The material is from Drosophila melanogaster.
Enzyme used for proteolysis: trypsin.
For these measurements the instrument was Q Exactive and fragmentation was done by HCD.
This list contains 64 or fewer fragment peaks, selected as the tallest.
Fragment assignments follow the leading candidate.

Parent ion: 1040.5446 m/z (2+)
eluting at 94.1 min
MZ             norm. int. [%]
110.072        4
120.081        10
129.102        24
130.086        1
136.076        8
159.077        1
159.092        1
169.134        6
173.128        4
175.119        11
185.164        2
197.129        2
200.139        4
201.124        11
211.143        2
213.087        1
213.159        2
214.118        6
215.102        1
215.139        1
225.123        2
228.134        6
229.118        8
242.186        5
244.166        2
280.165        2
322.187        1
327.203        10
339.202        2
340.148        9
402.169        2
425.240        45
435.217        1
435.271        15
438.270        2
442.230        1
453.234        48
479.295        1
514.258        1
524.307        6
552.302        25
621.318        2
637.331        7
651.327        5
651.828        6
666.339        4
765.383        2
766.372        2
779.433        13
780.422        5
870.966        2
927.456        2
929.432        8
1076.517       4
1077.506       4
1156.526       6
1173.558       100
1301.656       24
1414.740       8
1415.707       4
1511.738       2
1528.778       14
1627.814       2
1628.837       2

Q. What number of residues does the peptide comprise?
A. A total of 17 residues.

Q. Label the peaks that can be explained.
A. 175.119 = y1 +R, 322.187 = y2 +F, 435.271 = y3 +L, 637.331 = y5 +SD, 766.372 = y6 +E, 929.432 = y7 +Y, 1076.517 = y8 +F, 1173.558 = y9 +P, 1301.656 = y10 +K, 651.327 = y10++, 1414.740 = y11 +L, 1528.778 = y12 +N, 870.966 = y14++ +IV, 225.123 = b2 +[Gln->pyro-Glu]-QL, 340.148 = b3 +D, 453.234 = b4 +I, 552.302 = b5 +V, 666.339 = b6 +N, 779.433 = b7 +L, 1156.526 = y9-NH3, 1511.738 = y12-NH3, 435.217 = b4-H2O, 1627.814 = b14-H2O, 197.129 = a2, 425.240 = a4, 524.307 = a5, 185.164 = int IV-CO, 200.139 = int NL-CO, 201.124 = int LD-CO, 213.159 = int IV, 214.118 = int VN, 228.134 = int NL, 229.118 = int LD, 242.186 = int LK, 327.203 = int IVN, 442.230 = int DIVN, 120.081 = F immonium, 136.076 = Y immonium, 651.828 = y10++ 13C

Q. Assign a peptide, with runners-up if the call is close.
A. [Gln->pyro-Glu]-QLDIVNLKPFYESDLFR
How sure: 99%